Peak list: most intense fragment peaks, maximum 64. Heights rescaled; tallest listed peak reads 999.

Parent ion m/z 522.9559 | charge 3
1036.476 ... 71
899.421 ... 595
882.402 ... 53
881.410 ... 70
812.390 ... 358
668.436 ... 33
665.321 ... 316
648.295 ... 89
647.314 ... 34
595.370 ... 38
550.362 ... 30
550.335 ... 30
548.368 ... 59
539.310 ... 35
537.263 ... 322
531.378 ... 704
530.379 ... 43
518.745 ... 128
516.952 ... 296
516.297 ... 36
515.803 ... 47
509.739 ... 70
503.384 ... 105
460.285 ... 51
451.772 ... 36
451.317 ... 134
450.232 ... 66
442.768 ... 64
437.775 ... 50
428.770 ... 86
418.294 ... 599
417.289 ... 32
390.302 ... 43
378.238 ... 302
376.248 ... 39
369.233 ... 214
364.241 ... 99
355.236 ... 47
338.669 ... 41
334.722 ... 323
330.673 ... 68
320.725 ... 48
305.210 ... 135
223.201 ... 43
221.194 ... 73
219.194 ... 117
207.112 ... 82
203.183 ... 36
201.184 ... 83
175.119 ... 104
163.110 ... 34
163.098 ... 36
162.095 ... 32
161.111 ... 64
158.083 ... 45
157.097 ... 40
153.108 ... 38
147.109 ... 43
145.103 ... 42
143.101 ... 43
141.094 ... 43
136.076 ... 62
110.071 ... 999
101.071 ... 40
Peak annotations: 101.071 = imm(Q), 110.071 = imm(H), 175.119 = y1, 305.210 = tag ion, 334.722 = b3++, 369.233 = b4-H2O++, 378.238 = b4++, 390.302 = a1, 418.294 = b1, 442.768 = b5-H2O++, 450.232 = y4, 451.772 = b5++, 503.384 = a2, 509.739 = y9-H2O++, 515.803 = b6++, 516.952 = parent-H2O+++, 518.745 = y9++, 531.378 = b2, 537.263 = y5, 647.314 = y6-H2O, 648.295 = y6-NH3, 665.321 = y6, 668.436 = b3, 812.390 = y7, 881.410 = y8-H2O, 882.402 = y8-NH3, 899.421 = y8, 1036.476 = y9
Interpretation: (+304.21)-LLHSFQSTSSR
Certainty: firm, 99%
Alternatives: n/a
PTMs: an iTRAQ 8-plex tag on the N-terminus
Monoisotopic mass: 1565.8469 Da
Error: -0.6 ppm
Share of listed intensity explained: 76%
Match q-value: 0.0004
Protein's organism: Phaeodactylum tricornutum
Measured neutral mass: 1565.846 Da

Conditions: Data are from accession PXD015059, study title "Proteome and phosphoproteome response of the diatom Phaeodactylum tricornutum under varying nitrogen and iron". Origin (species): Phaeodactylum tricornutum. Sample details: material: cells. The proteins had been digested by trypsin. Note that the instrument was LTQ Orbitrap Velos.